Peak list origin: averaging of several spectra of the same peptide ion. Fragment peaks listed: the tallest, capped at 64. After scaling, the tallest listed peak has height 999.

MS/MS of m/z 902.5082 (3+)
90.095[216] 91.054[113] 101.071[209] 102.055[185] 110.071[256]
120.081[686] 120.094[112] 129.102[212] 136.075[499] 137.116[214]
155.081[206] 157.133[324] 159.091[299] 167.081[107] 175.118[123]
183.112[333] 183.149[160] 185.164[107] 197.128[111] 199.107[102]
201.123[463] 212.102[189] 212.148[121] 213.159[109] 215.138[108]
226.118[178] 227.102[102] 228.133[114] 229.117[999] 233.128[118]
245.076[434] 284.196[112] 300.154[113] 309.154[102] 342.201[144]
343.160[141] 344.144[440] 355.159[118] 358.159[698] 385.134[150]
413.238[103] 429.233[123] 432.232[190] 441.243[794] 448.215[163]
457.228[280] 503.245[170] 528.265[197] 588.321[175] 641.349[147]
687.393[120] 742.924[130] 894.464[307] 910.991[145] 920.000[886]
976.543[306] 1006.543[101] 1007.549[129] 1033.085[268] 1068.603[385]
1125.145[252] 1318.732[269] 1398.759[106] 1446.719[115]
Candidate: LDEVIALLPGAER(+10)PTILPLAGDQQR(+10)
Confidence: 99%
Mods: a heavy SILAC label on R13 and a heavy SILAC label on R25; Formula: C107[13C]12H201N25[15N]8O37; Intensity explained: 60%; Cleavages seen: 12 of 24; Protein: ATP phosphoribosyltransferase (hisG, P60757); Taxon: Escherichia coli; Stretches of unproven order: L1-D2, P9-R13, T15-I16, P18-D22, Q23-R25
Peaks accounted for: 101.071 [imm. Q], 102.055 [imm. E], 155.081 [int(PG)], 185.164 [int(VI-CO)], 197.128 [int(TI-H2O)], 199.107 [int(PT)], 201.123 [a(2)], 213.159 [int(VI)], 215.138 [int(TI)], 226.118 [int(PGA)], 229.117 [b(2)], 245.076 [int(DE)], 284.196 [int(VIA)], 342.201 [int(EVI)], 344.144 [int(DEV)], 355.159 [int(PGAE)], 358.159 [b(3)], 413.238 [int(EVIA)], 429.233 [a(4)], 441.243 [y(3)], 457.228 [b(4)], 641.349 [b(6)], 742.924 [b(14)²⁺], 894.464 [y(8)], 910.991 [y(17)-H2O²⁺], 920.000 [y(17)²⁺], 976.543 [y(18)²⁺], 1007.549 [y(9)], 1033.085 [y(19)²⁺], 1068.603 [y(20)²⁺], 1125.145 [y(21)²⁺], 1318.732 [y(12)]

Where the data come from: This sample is of Escherichia coli origin. Fragmentation | HCD.